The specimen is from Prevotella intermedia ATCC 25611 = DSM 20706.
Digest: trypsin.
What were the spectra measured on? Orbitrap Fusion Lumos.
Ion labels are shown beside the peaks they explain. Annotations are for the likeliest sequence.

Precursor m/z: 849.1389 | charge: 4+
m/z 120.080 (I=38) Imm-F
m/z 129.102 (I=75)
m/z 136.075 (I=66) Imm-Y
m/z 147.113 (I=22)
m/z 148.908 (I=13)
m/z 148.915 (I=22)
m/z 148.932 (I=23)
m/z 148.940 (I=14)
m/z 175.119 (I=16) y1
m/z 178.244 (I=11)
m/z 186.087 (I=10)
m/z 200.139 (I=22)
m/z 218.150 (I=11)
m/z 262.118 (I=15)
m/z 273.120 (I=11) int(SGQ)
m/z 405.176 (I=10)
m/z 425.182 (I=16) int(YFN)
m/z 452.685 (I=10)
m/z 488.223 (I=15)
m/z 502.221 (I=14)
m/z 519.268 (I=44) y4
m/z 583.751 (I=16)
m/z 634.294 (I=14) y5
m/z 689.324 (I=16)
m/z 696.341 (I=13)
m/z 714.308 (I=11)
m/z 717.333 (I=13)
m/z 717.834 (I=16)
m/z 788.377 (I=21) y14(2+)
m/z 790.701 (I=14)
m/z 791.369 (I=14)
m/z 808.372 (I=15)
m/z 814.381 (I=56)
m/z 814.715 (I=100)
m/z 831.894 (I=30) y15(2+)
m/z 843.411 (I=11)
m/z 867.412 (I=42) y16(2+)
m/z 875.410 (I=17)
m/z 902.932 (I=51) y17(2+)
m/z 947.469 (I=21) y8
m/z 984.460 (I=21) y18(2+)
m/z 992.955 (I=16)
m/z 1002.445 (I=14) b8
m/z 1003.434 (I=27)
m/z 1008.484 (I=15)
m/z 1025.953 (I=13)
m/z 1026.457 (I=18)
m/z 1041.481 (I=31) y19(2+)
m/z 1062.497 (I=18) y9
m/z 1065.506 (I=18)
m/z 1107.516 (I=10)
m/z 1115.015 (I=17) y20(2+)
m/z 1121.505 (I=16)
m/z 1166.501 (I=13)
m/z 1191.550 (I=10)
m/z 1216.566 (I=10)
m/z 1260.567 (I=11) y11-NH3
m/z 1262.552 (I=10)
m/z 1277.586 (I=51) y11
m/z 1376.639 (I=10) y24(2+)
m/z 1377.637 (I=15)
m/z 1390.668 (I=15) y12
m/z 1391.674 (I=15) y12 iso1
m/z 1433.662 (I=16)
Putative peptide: KHNDM[Oxidation]FNVYFNYAASGQISQDANKDWGTR (prob. 99%)
Formula: C148H213N43O48S | Theoretical neutral mass: 3392.5269 Da | Precursor mass error: -0.1 ppm | Bonds covered: 16 of 28 | Precursor neutral mass: 3392.526 Da | Order not fixed by the main ion series: K1-M5, F6-V8, G16-Q17, S19-Q20, A22-K24, W26-T28